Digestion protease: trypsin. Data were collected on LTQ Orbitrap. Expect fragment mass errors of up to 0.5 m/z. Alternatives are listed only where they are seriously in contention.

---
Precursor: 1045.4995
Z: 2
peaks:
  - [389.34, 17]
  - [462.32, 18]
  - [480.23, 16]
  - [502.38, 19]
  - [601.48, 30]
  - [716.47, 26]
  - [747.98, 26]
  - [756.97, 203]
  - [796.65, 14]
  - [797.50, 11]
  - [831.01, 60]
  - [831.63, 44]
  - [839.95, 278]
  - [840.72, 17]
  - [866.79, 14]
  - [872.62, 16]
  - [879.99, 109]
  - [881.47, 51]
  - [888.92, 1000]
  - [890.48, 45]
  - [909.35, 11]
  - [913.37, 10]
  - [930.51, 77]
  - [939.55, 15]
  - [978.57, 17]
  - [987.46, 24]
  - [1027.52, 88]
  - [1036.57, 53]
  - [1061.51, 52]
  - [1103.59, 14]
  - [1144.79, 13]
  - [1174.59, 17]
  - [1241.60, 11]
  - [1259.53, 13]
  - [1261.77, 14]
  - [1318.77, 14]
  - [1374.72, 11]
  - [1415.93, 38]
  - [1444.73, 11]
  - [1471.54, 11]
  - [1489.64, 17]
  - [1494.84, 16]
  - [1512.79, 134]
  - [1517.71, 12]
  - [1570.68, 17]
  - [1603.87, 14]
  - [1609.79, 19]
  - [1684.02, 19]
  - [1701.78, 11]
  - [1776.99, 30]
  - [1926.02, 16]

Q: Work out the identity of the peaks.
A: 389.34 (y3), 502.38 (y4), 601.48 (y5), 716.47 (y6), 747.98 (y14-H2O++), 756.97 (y14++), 839.95 (y16-H3PO4++), 879.99 (y16-H2O++), 888.92 (y16++), 890.48 (y17-H3PO4++), 930.51 (y17-H2O++), 1036.57 (precursor-H2O++), 1061.51 (y9), 1241.60 (b12-H2O), 1415.93 (y13), 1489.64 (b14), 1512.79 (y14), 1603.87 (b16-H3PO4), 1701.78 (b16), 1776.99 (y16)

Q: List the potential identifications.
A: VLTPS[Phospho]PPGSIDDDDVLELK (prob. 99%)